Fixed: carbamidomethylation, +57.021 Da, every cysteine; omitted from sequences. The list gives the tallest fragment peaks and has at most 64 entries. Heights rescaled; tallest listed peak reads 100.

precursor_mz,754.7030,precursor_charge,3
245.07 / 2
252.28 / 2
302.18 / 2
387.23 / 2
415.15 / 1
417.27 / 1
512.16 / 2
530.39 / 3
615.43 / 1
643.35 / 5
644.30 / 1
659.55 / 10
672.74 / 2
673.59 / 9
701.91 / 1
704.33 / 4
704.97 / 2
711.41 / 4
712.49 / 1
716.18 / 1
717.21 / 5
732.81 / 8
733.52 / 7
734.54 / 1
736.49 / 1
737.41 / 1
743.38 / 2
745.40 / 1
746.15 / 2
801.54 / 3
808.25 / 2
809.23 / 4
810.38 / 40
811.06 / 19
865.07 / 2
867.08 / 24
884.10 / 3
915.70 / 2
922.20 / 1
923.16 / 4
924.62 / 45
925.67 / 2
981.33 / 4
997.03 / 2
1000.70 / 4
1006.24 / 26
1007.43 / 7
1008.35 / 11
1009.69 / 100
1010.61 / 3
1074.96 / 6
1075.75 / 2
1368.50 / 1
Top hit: IMGLDLPDGGHLTHGYMSDVK(+6) (90%)
Monoisotopic mass: 2261.0916 Da | Bond coverage: 7 of 20 | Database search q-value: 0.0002 | Protein's organism: Mus musculus | Neutral mass: 2261.087 Da
What each peak is:
252.28  y2
302.18  b3
512.16  b5-18
530.39  b5
643.35  b6
644.30  b6 isotope
673.59  y19^3+
717.21  y20^3+
801.54  y15-18^2+
810.38  y15^2+
867.08  y16^2+
924.62  y17^2+
981.33  y18^2+
997.03  b19-18^2+
1000.70  y19-18^2+
1006.24  b19^2+
1009.69  y19^2+
1074.96  y20^2+

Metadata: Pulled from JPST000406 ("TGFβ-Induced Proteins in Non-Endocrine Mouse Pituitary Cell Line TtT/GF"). Sampled organism(s): Mus musculus. Experimental condition: strain: TtT/GF; material: cultured cells; silac mix: vehicle (light) and TGFβ (heavy); fraction: fraction 8. Digested with trypsin. Recorded on LTQ Orbitrap. Fragment masses are of low resolution, good to about 0.5 m/z.